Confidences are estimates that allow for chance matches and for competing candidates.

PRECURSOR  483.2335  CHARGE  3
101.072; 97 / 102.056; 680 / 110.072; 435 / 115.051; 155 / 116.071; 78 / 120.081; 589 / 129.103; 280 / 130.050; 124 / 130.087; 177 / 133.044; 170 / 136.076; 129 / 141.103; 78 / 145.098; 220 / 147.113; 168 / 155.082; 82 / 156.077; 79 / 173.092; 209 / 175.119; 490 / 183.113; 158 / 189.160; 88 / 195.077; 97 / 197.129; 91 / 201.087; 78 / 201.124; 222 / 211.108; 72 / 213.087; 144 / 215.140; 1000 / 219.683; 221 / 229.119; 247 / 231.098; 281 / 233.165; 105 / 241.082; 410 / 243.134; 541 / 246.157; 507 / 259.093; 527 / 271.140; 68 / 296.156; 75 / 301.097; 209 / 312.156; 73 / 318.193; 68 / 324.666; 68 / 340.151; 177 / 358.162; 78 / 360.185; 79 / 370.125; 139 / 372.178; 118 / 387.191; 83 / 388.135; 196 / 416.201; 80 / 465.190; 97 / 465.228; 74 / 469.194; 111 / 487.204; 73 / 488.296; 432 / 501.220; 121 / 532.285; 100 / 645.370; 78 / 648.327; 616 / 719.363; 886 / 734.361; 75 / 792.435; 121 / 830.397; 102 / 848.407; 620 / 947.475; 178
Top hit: LEEEVEAC[Carbamidomethyl]K[GG]AR, probability 0.99
Modified residues: carbamidomethylation on C8 and a diglycine remnant of ubiquitin on K9
Monoisotopic mass: 1446.6773 Da
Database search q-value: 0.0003
Protein match: Microtubule-actin cross-linking factor 1, isoforms 1/2/3/4/5 (MACF1, Q9UPN3)
Organism: Homo sapiens
Measured neutral mass: 1446.679 Da
Annotated peaks: a2+ 215.140, y5+ 719.363, imm. E 102.056, y6+ 848.407, y4+ 648.327, b2+ 243.134, internal-EE 259.093, y2+ 246.157, y1+ 175.119, y3+ 488.296, internal-EE-H2O 241.082, internal-EE-CO 231.098, internal-EV 229.119, internal-EV-CO 201.124, internal-EA-CO 173.092, internal-EEE 388.135, y7+ 947.475, internal-EEV-H2O 340.151, imm. C(cam) 133.044, internal-EEE-H2O 370.125, b4+ 501.220, b3+ 372.178, y6-H2O+ 830.397, y5++ 360.185, internal-EEV 358.162, internal-EA 201.087, internal-EEEV 487.204, internal-EV-H2O 211.108, y4++ 324.666

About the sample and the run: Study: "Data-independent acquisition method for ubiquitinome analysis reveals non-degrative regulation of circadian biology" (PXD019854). Source organism: Homo sapiens. Sample conditions: strain: U2OS; material: cells; treatment: MG132 (proteasome inhibitor); dose: 10 µM; time: 4 h; medium: DMEM with 10% fetal bovine serum; extract: diGly (K-ε-GG) antibody enrichment; fraction: pool P2. The proteins underwent trypsin digestion. The mass spectrometer used was Q Exactive, with HCD as the fragmentation method.